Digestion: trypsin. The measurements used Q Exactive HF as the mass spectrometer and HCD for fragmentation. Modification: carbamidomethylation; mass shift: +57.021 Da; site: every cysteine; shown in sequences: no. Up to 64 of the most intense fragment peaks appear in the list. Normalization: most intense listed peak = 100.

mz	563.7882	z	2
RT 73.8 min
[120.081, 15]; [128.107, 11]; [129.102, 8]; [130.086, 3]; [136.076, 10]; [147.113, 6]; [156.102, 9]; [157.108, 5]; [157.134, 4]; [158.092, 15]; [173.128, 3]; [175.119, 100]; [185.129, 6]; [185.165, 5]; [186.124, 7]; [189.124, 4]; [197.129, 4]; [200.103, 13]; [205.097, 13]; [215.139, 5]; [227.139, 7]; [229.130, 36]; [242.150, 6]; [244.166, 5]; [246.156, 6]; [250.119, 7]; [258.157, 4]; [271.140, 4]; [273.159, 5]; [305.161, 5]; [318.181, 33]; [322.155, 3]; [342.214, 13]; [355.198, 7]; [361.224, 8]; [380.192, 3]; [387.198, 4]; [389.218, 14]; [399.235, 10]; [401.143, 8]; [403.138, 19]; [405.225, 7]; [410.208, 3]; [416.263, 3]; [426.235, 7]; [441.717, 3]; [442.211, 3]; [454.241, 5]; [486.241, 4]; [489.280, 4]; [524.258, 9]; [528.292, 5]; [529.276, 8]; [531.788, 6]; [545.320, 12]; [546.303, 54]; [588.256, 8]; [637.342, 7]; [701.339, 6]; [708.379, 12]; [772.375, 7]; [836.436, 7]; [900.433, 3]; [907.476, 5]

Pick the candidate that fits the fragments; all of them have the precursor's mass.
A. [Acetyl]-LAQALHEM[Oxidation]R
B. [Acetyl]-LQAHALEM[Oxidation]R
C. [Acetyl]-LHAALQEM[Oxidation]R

Answer: A

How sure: 90%
Fragment ions:
| m/z | ion |
|---|---|
| 128.11 | a1+ |
| 156.10 | b1+ |
| 157.11 | y1-H2O+ |
| 158.09 | y1-NH3+ |
| 175.12 | y1+ |
| 227.14 | b2+ |
| 258.16 | y2-CH4SO+ |
| 271.14 | internal AQA |
| 322.16 | y2+ |
| 355.20 | b3+ |
| 380.19 | internal LHE |
| 387.20 | y3-CH4SO+ |
| 426.24 | b4+ |
| 441.72 | y7-H2O++ |
| 442.21 | y7-NH3++ |
| 454.24 | y8-CH4SO++ |
| 486.24 | y8++ |
| 524.26 | y4-CH4SO+ |
| 531.79 | parent-CH4SO++ |
| 588.26 | y4+ |
| 637.34 | y5-CH4SO+ |
| 701.34 | y5+ |
| 708.38 | y6-CH4SO+ |
| 772.38 | y6+ |
| 836.44 | y7-CH4SO+ |
| 900.43 | y7+ |
| 907.48 | y8-CH4SO+ |